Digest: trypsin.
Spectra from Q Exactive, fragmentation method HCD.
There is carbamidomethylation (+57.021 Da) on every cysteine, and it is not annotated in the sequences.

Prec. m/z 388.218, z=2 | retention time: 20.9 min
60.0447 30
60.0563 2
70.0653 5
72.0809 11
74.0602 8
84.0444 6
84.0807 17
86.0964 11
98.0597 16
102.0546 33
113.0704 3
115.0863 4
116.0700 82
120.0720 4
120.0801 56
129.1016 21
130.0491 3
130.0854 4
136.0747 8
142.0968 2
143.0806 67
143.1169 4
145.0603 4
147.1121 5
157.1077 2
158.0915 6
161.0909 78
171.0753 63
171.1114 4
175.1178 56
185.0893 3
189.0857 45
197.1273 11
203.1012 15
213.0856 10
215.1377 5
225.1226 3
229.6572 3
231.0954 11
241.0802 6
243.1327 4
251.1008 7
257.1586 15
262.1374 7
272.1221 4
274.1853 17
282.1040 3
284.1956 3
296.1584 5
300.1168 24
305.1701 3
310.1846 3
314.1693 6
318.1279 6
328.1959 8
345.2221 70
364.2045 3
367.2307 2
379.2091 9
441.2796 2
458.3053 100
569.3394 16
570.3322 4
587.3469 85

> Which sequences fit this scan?
STELAVR
How sure: confident

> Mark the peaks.
175.1178: y1 | 274.1853: y2 | 345.2221: y3 | 458.3053: y4 | 229.6572: y4++ | 587.3469: y5 | 189.0857: b2 | 318.1279: b3 | 157.1077: y1-H2O | 158.0915: y1-NH3 | 257.1586: y2-NH3 | 328.1959: y3-NH3 | 441.2796: y4-NH3 | 569.3394: y5-H2O | 171.0753: b2-H2O | 300.1168: b3-H2O | 60.0447: a1 | 161.0909: a2 | 379.2091: parent-H2O++ | 143.1169: internal AV-CO | 171.1114: internal AV | 203.1012: internal TE-CO | 213.0856: internal TE-H2O | 215.1377: internal EL-CO | 225.1226: internal EL-H2O | 231.0954: internal TE | 243.1327: internal EL | 284.1956: internal LAV | 296.1584: internal ELA-H2O | 314.1693: internal ELA | 72.0809: immonium V | 74.0602: immonium T | 84.0444: immonium E-H2O | 86.0964: immonium L/I | 102.0546: immonium E